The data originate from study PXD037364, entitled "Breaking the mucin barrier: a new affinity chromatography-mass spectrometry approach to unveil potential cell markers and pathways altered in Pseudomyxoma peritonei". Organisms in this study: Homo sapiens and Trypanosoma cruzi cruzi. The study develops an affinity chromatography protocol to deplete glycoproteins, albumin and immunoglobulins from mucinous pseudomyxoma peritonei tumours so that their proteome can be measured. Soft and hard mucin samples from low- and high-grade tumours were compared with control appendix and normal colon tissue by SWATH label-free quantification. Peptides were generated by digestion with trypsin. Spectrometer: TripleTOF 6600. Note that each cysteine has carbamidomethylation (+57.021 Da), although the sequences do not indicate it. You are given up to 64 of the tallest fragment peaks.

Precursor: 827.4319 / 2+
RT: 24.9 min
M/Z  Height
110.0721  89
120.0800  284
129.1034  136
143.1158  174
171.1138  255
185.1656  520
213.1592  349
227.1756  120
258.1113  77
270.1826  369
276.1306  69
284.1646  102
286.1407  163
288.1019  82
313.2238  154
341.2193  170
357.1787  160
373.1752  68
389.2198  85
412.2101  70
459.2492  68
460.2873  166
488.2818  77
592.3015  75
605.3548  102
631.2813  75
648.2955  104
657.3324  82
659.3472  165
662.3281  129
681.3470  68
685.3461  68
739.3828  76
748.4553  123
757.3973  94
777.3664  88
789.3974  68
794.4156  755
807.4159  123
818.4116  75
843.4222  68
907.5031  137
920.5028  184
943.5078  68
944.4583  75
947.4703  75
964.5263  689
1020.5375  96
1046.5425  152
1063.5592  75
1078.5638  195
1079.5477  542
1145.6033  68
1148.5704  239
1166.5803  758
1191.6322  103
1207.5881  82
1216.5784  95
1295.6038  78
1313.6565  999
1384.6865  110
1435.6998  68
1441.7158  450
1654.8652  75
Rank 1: LVGAPGDGAVGTIGAGEGR, 0.90
Calculated mass: 1652.8482 Da
Mass error: +0.6 ppm
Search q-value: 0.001
Protein match: Uncharacterized protein (ECC02_006964, A0A7J6Y0Y0)
Species: Trypanosoma cruzi
Neutral mass: 1652.849 Da
Ion assignments: 659.3472 is y7, 1216.5784 is y14, 1313.6565 is y15 +P, 657.3324 is y15^2+, 1384.6865 is y16 +A, 1441.7158 is y17 +G, 213.1592 is b2 +LV, 270.1826 is b3 +G, 341.2193 is b4 +A, 592.3015 is b7-18, 185.1656 is a2, 313.2238 is a4, 818.4116 is precursor-18^2+, 258.1113 is int AGE